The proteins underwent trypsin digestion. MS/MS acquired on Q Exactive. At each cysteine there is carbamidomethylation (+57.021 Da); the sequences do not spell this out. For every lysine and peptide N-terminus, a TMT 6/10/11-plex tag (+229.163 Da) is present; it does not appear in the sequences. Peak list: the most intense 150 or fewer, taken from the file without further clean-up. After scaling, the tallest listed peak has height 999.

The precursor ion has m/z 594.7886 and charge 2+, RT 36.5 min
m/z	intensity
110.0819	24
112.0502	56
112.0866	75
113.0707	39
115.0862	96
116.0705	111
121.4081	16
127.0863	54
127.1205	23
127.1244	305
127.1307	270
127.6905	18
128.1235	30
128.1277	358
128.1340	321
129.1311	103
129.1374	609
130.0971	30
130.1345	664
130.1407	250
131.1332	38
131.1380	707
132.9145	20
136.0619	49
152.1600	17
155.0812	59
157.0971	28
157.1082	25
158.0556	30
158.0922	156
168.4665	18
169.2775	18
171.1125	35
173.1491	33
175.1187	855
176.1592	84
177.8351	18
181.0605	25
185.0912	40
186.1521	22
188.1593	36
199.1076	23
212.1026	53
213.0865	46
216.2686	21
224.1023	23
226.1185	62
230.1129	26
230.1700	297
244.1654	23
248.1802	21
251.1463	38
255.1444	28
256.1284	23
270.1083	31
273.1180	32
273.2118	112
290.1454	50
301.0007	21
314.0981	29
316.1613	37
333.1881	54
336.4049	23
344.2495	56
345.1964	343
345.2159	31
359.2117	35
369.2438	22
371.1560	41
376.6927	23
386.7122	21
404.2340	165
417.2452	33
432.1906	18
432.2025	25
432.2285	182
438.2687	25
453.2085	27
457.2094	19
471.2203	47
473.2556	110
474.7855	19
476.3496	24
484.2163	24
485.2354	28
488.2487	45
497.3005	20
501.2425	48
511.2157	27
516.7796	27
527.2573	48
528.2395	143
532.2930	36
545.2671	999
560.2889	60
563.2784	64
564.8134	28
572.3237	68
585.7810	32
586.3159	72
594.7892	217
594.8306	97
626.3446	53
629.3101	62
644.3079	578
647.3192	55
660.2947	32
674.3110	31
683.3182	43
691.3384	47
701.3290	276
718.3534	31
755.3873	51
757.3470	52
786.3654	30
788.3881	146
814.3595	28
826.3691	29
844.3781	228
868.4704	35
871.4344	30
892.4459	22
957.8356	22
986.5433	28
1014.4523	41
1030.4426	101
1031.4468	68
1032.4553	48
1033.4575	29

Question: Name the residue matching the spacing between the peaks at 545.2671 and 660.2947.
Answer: The residue matching the gap of 115.0276 is aspartate (D), residue mass 115.0269.

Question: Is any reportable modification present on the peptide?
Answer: No, there is none to report.

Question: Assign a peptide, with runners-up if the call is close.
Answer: DSPDGPTDR
Estimated probability: 0.99
Not ruled out: none in contention

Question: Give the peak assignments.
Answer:
- 175.1187: y_1
- 290.1454: y_2
- 488.2487: y_4
- 545.2671: y_5
- 660.2947: y_6
- 757.3470: y_7
- 844.3781: y_8
- 345.1964: b_1
- 432.2285: b_2
- 644.3079: b_4
- 701.3290: b_5
- 1014.4523: b_8
- 157.1082: y_1-H2O
- 158.0922: y_1-NH3
- 273.1180: y_2-NH3
- 471.2203: y_4-NH3
- 527.2573: y_5-H2O
- 528.2395: y_5-NH3
- 826.3691: y_8-H2O
- 683.3182: b_5-H2O
- 404.2340: a_2
- 585.7810: p-H2O 2+
- 594.7892: p 2+
- 127.0863: internal GP-CO
- 155.0812: internal GP
- 157.0971: internal SP-CO
- 171.1125: internal PT-CO
- 185.0912: internal SP
- 199.1076: internal PT
- 213.0865: internal PD
- 256.1284: internal GPT
- 270.1083: internal PDG
- 371.1560: internal DGPT
- 112.0866: imm(R-NH3)
- 230.1700: tag ion
- 127.1205: reporter ion
- 127.1244: reporter ion
- 127.1307: reporter ion
- 128.1235: reporter ion
- 128.1277: reporter ion
- 128.1340: reporter ion
- 129.1311: reporter ion
- 129.1374: reporter ion
- 130.1345: reporter ion
- 130.1407: reporter ion
- 131.1332: reporter ion
- 131.1380: reporter ion

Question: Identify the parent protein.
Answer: E3 ubiquitin-protein ligase LRSAM1 (LRSAM1, Q6UWE0), residues 233 to 241.